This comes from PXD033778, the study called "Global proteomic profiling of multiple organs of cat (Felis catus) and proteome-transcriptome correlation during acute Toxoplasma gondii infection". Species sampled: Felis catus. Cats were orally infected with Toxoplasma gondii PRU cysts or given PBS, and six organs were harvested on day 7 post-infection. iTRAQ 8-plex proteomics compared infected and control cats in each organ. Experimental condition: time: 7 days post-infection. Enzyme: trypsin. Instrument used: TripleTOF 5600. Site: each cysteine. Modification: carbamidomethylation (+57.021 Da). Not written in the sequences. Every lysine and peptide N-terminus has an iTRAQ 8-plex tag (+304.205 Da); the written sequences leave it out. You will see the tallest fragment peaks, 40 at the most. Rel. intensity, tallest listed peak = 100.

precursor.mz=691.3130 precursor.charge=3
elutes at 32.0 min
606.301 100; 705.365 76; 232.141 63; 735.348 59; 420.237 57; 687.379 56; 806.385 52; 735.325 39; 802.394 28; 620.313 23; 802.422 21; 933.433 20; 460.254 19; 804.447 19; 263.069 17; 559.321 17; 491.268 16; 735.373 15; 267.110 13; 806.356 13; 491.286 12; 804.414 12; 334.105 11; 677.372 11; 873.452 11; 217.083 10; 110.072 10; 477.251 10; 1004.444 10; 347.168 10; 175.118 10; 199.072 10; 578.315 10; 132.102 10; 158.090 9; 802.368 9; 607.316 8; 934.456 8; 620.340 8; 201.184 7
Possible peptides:
* DAEDAM[Oxidation]DAMDGAVLDGR [80%]
* DAEDAMDAM[Oxidation]DGAVLDGR [20%]
Protein's organism: Felis catus
Neutral mass: 2070.917 Da
Fragment matches under the best match:
606.301 100 = n/a; 705.365 76 = n/a; 232.141 63 = y2; 735.348 59 = b4; 420.237 57 = b1; 687.379 56 = y7; 806.385 52 = b5; 735.325 39 = n/a; 802.394 28 = y8; 620.313 23 = b3; 802.422 21 = n/a; 933.433 20 = y9; 460.254 19 = y4; 804.447 19 = n/a; 263.069 17 = int(M[Oxidation]D); 559.321 17 = y5; 491.268 16 = n/a; 735.373 15 = n/a; 267.110 13 = n/a; 806.356 13 = n/a; 491.286 12 = b2; 804.414 12 = n/a; 334.105 11 = int(DAM[Oxidation]); 677.372 11 = n/a; 873.452 11 = n/a; 217.083 10 = n/a; 110.072 10 = n/a; 477.251 10 = n/a; 1004.444 10 = b7-CH4SO; 347.168 10 = y3; 175.118 10 = y1; 199.072 10 = n/a; 578.315 10 = n/a; 132.102 10 = n/a; 158.090 9 = y1-NH3; 802.368 9 = n/a; 607.316 8 = n/a; 934.456 8 = n/a; 620.340 8 = n/a; 201.184 7 = n/a